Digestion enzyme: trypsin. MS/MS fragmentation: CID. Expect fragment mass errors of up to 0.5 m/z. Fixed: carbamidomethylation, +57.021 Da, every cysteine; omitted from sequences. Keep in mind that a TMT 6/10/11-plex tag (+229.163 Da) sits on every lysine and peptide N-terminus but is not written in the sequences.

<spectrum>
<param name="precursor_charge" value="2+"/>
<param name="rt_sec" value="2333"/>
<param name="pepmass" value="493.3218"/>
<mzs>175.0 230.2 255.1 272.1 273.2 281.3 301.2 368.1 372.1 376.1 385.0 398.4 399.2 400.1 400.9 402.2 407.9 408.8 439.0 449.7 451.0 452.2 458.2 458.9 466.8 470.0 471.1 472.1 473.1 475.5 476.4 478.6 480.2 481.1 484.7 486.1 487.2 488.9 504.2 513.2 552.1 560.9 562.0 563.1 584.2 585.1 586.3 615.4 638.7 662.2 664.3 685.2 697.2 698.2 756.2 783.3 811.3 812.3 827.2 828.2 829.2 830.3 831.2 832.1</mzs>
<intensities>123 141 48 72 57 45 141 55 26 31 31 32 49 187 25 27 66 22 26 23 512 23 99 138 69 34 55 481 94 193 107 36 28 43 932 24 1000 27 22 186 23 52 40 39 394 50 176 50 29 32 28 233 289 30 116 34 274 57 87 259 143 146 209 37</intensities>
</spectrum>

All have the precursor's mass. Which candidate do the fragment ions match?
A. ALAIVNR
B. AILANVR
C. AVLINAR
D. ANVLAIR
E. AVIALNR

The answer is E. The matched b and y ions number 5 for A, 6 for B, 8 for C, 6 for D and 11 for E.

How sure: almost certain, 98%
Peak labels:
y1	175.0
b1	301.2
a2	372.1
y3-NH3	385.0
b2	400.1
b2 isotope	400.9
y3	402.2
y4	473.1
b3	513.2
b4	584.2
b4 isotope	585.1
y5	586.3
y6	685.2
b5	697.2
b5 isotope	698.2
a6	783.3
b6	811.3
b6 isotope	812.3